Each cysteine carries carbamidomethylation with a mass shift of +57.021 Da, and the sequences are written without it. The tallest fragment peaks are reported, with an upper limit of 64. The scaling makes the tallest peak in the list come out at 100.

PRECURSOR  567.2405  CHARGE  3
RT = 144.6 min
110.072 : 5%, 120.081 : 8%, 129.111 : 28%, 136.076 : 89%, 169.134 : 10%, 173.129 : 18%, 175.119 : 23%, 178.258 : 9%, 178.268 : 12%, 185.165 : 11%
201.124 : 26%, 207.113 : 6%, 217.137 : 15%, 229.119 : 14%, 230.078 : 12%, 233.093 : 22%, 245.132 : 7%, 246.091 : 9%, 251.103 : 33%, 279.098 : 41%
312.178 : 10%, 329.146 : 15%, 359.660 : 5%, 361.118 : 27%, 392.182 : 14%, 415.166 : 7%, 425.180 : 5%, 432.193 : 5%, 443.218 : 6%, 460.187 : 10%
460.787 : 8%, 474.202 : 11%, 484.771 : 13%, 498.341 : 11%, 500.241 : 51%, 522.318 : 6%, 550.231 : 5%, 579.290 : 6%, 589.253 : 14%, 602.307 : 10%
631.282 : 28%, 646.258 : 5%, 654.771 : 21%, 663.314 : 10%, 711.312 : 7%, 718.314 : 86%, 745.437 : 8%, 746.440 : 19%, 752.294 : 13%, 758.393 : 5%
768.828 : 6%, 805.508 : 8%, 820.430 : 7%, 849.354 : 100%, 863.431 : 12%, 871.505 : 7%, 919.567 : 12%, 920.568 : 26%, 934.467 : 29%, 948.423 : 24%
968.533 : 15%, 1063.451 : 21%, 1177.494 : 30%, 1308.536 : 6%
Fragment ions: {"175.12": "y1", "312.18": "y2", "443.22": "y3", "500.24": "y4", "631.28": "y5", "718.31": "y6", "359.66": "y6++", "849.35": "y7", "425.18": "y7++", "948.42": "y8", "1063.45": "y9", "1177.49": "y10", "589.25": "y10++", "1308.54": "y11", "654.77": "y11++", "711.31": "y12++", "768.83": "y13++", "279.10": "b2", "392.18": "b3", "752.29": "b6", "646.26": "y11-NH3++", "251.10": "a2", "201.12": "int. DI-CO", "217.14": "int. IM-CO", "229.12": "int. DI", "230.08": "int. ND", "245.13": "int. IM", "246.09": "int. MN", "329.15": "int. NDV", "361.12": "int. MND", "460.19": "int. MNDV", "474.20": "int. DIMN", "110.07": "imm H", "136.08": "imm Y"}
Proposed sequence: YDIMNDVMSMGMHR (near certain, 99%)
Modified residues: none
Theoretical neutral mass: 1698.6986 Da
Error: +0.6 ppm
Explained intensity: 69%
Protein match: Ubiquinone/menaquinone biosynthesis C-methyltransferase UbiE (ubiE, Q2KDB0)
Precursor neutral mass: 1698.700 Da
Order not fixed by the main ion series: none

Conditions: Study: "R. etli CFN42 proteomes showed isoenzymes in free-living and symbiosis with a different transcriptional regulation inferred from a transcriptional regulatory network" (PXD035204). The sample under study is from Rhizobium etli CFN 42. Comparative proteomics of Rhizobium etli CFN42 grown free-living for 6 h in ammonium-succinate minimal medium versus bacteroids isolated from Phaseolus vulgaris nodules at 18 days post-inoculation. Protein profiles were used to identify condition-specific isoenzymes and to infer transcriptional regulatory networks for each state. Conditions of this sample: strain: CFN42; material: free-living cells; setting: free-living culture; time: 6 h growth; medium: minimal medium with ammonium chloride and succinate. Peptides were produced with trypsin as the protease. MS2 spectra: HCD, acquired on LTQ.